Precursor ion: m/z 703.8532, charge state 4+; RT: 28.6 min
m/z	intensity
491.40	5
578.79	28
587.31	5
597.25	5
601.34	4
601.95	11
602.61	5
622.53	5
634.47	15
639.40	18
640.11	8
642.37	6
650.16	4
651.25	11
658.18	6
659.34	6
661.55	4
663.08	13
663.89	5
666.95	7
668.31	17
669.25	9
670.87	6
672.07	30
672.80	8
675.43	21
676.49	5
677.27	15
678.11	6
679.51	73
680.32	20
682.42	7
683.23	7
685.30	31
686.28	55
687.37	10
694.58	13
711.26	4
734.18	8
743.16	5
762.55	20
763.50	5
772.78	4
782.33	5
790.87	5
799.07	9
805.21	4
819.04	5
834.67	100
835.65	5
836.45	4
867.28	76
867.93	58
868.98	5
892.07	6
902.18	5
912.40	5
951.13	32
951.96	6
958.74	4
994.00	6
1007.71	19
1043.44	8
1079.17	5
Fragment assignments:
| m/z | ion |
|---|---|
| 677.27 | y12^2 |
| 762.55 | y14^2 +GI |
| 819.04 | y15^2 +L |
| 867.93 | y16^2 +P |
| 578.79 | y16^3 |
| 951.13 | y17^2 +S(ph) |
| 634.47 | y17^3 |
| 1007.71 | y18^2 +L |
| 672.07 | y18^3 |
| 1043.44 | y19^2 +A |
| 912.40 | b10 |
| 679.51 | parent-H3PO4^4 |
Peptide matches:
1. NVGESVAAALS(ph)PLGIEVDIDVEHGGKR 85%
Molecular formula: C117H195N34O44P
Calculated mass: 2811.3804 Da
Precursor error: +1.2 ppm
Bond coverage: 7 of 26
From protein: Sequestosome-1 (SQSTM1, Q13501)
Location: 239-265
Stretches of unproven order: N1-A8, G14-I15, E16-R27

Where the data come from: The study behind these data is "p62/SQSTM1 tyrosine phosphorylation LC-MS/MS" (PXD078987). The sample is from Homo sapiens. Sample details: strain: HEK293T; material: cells; genotype: Flag-p62 with wild-type Lck overexpression; treatment: pervanadate; time: 24 h transfection, 20 min pervanadate; extract: anti-Flag immunoprecipitate, in-gel tryptic digest. Digested with trypsin. Mass spectrometer: LTQ Orbitrap Elite. Fragmentation method: CID. MS2 resolution: low (0.5 m/z tolerance).